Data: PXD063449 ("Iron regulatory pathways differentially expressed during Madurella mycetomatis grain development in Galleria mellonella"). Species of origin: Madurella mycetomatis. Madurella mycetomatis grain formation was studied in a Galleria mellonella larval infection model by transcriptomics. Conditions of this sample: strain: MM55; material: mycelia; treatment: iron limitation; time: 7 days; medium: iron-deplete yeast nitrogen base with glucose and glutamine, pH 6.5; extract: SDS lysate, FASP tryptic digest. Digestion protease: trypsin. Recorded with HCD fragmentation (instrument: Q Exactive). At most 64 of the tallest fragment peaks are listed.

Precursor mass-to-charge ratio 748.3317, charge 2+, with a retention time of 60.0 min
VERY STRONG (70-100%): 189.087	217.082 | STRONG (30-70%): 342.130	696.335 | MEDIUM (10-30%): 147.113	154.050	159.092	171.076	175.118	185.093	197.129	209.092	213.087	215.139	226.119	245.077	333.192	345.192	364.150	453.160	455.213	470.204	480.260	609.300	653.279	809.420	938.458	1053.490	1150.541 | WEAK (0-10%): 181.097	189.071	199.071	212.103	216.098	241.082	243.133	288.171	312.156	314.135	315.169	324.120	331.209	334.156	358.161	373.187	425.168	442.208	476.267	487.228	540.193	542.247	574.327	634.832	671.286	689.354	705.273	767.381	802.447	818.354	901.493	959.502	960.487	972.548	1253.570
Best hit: SEEPDEISEFWK
Probability: 0.99
Mods: none
Backbone bonds with an ion: 10 of 11
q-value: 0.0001
Source protein: Endocytosis protein end4 (MMYC01_200833, A0A175WHP1)
Protein positions: 299-310
Species: Madurella mycetomatis
Precursor neutral mass: 1494.649 Da
Residues whose order the peaks leave open: S1-E2
Peak labels: 147.113 y1 | 333.192 y2 | 480.260 y3 | 609.300 y4 | 696.335 y5 | 809.420 y6 | 938.458 y7 | 1053.490 y8 | 1150.541 y9 | 217.082 b2 | 199.071 b2-H2O | 425.168 b4-H2O | 540.193 b5-H2O | 189.087 a2 | 185.093 internal-PD-CO | 213.087 internal-PD | 215.139 internal-EI-CO | 243.133 internal-EI | 245.077 internal-DE | 324.120 internal-EPD-H2O | 334.156 internal-FW | 342.130 internal-EPD | 358.161 internal-DEI | 364.150 internal-SEF | 455.213 internal-PDEI | 542.247 internal-PDEIS | 671.286 internal-PDEISE | 159.092 immonium W
Likely co-fragmented peptide: KDSLWQSEDLAAVIDKDVGR (3+, m/z 749.05): 175.118 y1 | 331.209 y3 | 574.327 y5 | 689.354 y6 | 802.447 y7 | 972.548 y9